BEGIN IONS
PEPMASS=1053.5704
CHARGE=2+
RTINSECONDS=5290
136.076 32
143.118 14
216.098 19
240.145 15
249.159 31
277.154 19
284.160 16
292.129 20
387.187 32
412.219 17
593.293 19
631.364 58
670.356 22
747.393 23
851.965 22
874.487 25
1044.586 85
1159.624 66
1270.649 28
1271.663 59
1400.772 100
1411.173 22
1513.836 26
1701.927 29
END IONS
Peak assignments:
1400.772 y12
1044.586 y9
1159.624 y10
631.364 y5
136.076 imm Y
387.187 y3-18
249.159 a2
1701.927 b15
1270.649 y11-17
1513.836 y13
874.487 y7
292.129 internal-YQ
593.293 b5
216.098 internal-QS
277.154 b2
First choice: LYQSTLLQDGLKDLLEEK (strong)
PTMs: none
Molecular formula: C94H156N22O32
Theoretical neutral mass: 2105.1256 Da
Backbone bonds with an ion: 8 of 17
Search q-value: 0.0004
Precursor neutral mass: 2105.126 Da
Order not fixed by the main ion series: L1-Y2, Q3-T5, L7-Q8, G10-L11, K12-D13, E16-K18

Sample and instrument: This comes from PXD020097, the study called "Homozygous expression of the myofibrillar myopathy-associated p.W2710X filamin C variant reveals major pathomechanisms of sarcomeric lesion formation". The sample analysed here came from Mus musculus. The study examines homozygous knock-in mice carrying the myofibrillar myopathy-associated filamin C p.W2711X truncation to uncover mechanisms of sarcomeric lesion formation. Type I and type II fibers were laser-microdissected from soleus muscle of homozygous and wild-type mice and compared by label-free spectral-counting proteomics. Protease for the digest: trypsin. The mass spectrometer was Q Exactive.